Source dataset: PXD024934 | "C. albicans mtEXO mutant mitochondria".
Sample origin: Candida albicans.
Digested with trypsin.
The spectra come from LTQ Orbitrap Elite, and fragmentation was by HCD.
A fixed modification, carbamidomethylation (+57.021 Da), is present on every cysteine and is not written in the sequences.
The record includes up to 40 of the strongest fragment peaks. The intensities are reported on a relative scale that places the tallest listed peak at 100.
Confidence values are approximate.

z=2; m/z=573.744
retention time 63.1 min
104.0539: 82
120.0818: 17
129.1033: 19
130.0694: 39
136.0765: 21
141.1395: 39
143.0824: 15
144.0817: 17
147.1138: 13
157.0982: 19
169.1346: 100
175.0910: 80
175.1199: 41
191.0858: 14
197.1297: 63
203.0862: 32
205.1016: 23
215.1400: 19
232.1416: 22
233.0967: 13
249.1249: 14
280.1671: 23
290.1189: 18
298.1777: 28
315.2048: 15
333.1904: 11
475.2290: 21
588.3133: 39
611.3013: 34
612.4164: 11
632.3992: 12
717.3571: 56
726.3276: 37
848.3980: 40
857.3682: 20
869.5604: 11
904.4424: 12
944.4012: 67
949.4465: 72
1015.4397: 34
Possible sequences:
* MASMDCLYR (prob. 99%)
Calculated mass: 1145.4668 Da | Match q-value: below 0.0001 | Protein match: Cytochrome c oxidase-assembly factor COX23, mitochondrial (COX23, Q5A884) | Residues: 92-100 | Taxon: Candida albicans | Residues whose order the peaks leave open: C6-Y8
Interpreted peaks:
104.0539: immonium M
175.0910: a2
944.4012: y7
175.1199: y1
726.3276: y5
611.3013: y4
1015.4397: y8
203.0862: b2
136.0765: immonium Y
857.3682: y6
290.1189: b3